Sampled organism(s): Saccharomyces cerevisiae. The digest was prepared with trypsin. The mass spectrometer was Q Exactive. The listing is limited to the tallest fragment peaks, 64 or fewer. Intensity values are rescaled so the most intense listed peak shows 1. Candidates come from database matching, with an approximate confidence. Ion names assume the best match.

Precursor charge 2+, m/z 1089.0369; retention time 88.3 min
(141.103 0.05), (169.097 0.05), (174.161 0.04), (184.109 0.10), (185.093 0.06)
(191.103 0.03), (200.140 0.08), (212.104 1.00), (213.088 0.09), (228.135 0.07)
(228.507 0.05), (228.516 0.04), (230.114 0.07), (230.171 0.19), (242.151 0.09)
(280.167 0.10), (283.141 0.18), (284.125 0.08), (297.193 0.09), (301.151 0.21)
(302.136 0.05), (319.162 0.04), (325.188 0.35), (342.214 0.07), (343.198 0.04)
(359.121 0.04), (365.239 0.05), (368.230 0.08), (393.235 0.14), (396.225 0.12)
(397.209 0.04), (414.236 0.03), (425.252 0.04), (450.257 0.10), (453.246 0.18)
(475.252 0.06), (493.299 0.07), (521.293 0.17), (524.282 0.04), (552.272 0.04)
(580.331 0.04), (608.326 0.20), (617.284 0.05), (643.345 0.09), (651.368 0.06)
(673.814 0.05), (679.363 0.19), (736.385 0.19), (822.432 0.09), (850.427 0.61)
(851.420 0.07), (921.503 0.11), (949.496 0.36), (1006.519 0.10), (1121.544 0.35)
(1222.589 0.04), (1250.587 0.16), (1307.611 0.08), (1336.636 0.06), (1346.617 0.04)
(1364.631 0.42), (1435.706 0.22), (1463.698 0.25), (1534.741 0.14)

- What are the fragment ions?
    141.103 internal AP-CO
  169.097 internal AP
  184.109 internal PN-CO
  191.103 y2
  200.140 internal NI-CO
  212.104 internal PN
  228.135 internal NI
  230.114 internal QT
  230.171 intact tag
  242.151 internal IQ
  283.141 internal APN
  301.151 y3-H2O
  302.136 y3-NH3
  319.162 y3
  325.188 internal PNI
  343.198 internal IQT
  359.121 internal GDEG
  365.239 a1
  393.235 b1
  396.225 internal APNI
  414.236 y4-H2O
  450.257 b2
  453.246 internal PNIQ
  493.299 a3
  521.293 b3
  580.331 a4
  608.326 b4
  643.345 y6
  651.368 a5
  679.363 b5
  736.385 b6
  822.432 a7
  850.427 b7
  921.503 a8
  949.496 b8
  1006.519 b9
  1121.544 b10
  1222.589 a11
  1250.587 b11
  1307.611 b12
  1336.636 a13
  1346.617 b13-H2O
  1364.631 b13
  1435.706 a14
  1463.698 b14
  1534.741 b15

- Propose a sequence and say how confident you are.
  [TMT6plex]-YGASAGNVGDEGGVAPNIQTA
Estimated confidence: 0.99

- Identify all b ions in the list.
  b1, b2, b3, b4, b5, b6, b7, b8, b9, b10, b11, b12, b13, b14 and b15.

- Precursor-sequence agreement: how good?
  Calculation gives m/z 1089.0372, hence an error of -0.3 ppm.